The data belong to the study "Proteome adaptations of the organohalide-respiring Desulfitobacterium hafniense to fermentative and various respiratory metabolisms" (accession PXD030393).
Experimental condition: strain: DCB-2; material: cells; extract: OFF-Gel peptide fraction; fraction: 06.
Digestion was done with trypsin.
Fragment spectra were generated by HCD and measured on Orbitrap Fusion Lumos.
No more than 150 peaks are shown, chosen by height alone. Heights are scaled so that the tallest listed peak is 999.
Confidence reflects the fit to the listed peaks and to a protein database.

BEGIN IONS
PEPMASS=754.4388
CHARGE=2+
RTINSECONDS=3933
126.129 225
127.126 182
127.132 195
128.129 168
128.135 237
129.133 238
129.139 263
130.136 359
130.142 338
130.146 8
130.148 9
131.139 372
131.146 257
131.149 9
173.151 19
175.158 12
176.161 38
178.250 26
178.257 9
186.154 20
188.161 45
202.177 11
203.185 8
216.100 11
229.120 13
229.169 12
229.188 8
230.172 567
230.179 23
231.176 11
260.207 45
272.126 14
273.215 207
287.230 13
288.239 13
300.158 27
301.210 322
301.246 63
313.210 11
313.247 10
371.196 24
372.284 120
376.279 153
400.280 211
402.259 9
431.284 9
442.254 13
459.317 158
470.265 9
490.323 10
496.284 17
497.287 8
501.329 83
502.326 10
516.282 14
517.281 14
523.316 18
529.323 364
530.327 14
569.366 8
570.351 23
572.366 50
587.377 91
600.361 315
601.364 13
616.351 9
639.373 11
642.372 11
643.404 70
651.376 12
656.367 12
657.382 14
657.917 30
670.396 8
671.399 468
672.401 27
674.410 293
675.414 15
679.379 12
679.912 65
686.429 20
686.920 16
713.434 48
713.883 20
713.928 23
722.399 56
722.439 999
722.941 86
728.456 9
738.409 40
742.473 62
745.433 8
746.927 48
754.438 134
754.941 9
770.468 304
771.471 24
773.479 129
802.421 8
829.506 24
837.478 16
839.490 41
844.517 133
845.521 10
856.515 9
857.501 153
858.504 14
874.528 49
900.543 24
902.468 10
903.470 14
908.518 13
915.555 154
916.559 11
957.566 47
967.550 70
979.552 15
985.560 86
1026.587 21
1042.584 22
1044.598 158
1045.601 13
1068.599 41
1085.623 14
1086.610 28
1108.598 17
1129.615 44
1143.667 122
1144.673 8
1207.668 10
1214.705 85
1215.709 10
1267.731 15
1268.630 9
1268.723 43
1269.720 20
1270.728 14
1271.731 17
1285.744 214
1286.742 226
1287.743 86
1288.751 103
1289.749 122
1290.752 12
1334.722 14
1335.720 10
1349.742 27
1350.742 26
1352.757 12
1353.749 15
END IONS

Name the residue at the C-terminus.
Lysine (K).

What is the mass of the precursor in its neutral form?
It is 1506.863 Da, since (m/z − 1.00728) × 2 gives that value.

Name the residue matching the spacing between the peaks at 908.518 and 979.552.
Subtraction gives 71.034, which matches the residue mass of alanine (A) (71.037).

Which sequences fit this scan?
* [TMT6plex]-AVEAAVSQM[Oxidation]K[TMT6plex] - very high, 99%

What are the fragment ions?
376.279 (y1), 523.316 (y2), 651.376 (y3), 738.409 (y4), 837.478 (y5), 908.518 (y6), 979.552 (y7), 1108.598 (y8), 1207.668 (y9), 301.210 (b1), 400.280 (b2), 529.323 (b3), 600.361 (b4), 671.399 (b5), 770.468 (b6), 857.501 (b7), 985.560 (b8), 459.317 (y2-64), 587.377 (y3-64), 674.410 (y4-64), 773.479 (y5-64), 844.517 (y6-64), 915.555 (y7-64), 1044.598 (y8-64), 1143.667 (y9-64), 839.490 (b7-18), 967.550 (b8-18), 1068.599 (b9-64), 273.215 (a1), 372.284 (a2), 501.329 (a3), 572.366 (a4), 643.404 (a5), 742.473 (a6), 829.506 (a7), 957.566 (a8), 722.439 (prec-64^2), 745.433 (prec-18^2), 754.438 (prec^2), 272.126 (int(EAA)), 300.158 (int(VEA)), 371.196 (int(VEAA)), 230.172 (intact tag), 126.129 (tag reporter), 127.126 (tag reporter), 127.132 (tag reporter), 128.129 (tag reporter), 128.135 (tag reporter), 129.133 (tag reporter), 129.139 (tag reporter), 130.136 (tag reporter), 130.142 (tag reporter), 130.146 (tag reporter), 130.148 (tag reporter), 131.139 (tag reporter), 131.146 (tag reporter), 131.149 (tag reporter), 231.176 (intact tag iso1), 530.327 (b3 iso1), 601.364 (b4 iso1), 672.401 (b5 iso1), 675.414 (y4-64 iso1), 722.941 (prec-64^2 iso1), 754.941 (prec^2 iso1), 771.471 (b6 iso1), 845.521 (y6-64 iso1), 858.504 (b7 iso1), 916.559 (y7-64 iso1), 1045.601 (y8-64 iso1), 1144.673 (y9-64 iso1)

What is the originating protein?
Methyl-accepting chemotaxis sensory transducer (Dhaf_1373, B8G2B1), residues 355 to 364.

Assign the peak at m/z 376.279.
The identity of the m/z 376.279 peak is y1: the last residue (K), charge 1+.